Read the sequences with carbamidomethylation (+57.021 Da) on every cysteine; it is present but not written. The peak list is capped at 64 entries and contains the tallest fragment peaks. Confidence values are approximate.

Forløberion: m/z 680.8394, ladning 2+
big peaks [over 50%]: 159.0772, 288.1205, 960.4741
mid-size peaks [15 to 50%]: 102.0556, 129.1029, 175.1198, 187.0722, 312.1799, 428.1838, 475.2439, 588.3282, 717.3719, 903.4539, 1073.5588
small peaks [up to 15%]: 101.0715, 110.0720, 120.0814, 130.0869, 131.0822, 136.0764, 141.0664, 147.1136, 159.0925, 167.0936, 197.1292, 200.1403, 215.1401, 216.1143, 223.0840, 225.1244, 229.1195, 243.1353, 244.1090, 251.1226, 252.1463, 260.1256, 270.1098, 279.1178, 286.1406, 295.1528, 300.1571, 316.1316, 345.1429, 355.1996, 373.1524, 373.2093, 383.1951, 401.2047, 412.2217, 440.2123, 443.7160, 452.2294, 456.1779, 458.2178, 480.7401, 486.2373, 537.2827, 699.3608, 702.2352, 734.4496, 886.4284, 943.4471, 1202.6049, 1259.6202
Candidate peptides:
1. TGELGWELYHR | 99%
Theoretical neutral mass: 1359.6571 Da | Share of listed intensity explained: 82% | Bonds covered: 10 of 10 | Organism: Homo sapiens | Order not fixed by the main ion series: none
Fragment matches: y7 960.4741 | b3 288.1205 | b2 159.0772 | y5 717.3719 | y1 175.1198 | y6 903.4539 | y8 1073.5588 | y4 588.3282 | immonium E 102.0556 | y3 475.2439 | int. GE 187.0722 | y2 312.1799 | immonium H 110.0720 | a2 131.0822 | immonium W 159.0925 | a3 260.1256 | int. EL-CO 215.1401 | y2-NH3 295.1528 | int. EL 243.1353 | y7-NH3 943.4471 | immonium Y 136.0764 | int. GW 244.1090 | b3-H2O 270.1098 | int. GEL 300.1571 | y7++ 480.7401 | int. GWE 373.1524 | y5-H2O 699.3608 | b8 886.4284 | b4 401.2047 | int. ELGW 486.2373 | int. EL-H2O 225.1244 | y6-NH3++ 443.7160 | y9 1202.6049 | y6++ 452.2294 | y10 1259.6202 | int. GW-CO 216.1143 | b2-H2O 141.0664 | a4 373.2093 | b5-H2O 440.2123 | int. WE 316.1316 | y8++ 537.2827 | b4-H2O 383.1951

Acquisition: Organism of origin: Homo sapiens. Sample details: clinical group: histologically normal; time: adult; material: liver; extract: basic reversed-phase peptide fractionation; method: basic reversed-phase fractionation, LTQ Orbitrap Velos; fraction: 06. Fragmentation type: HCD.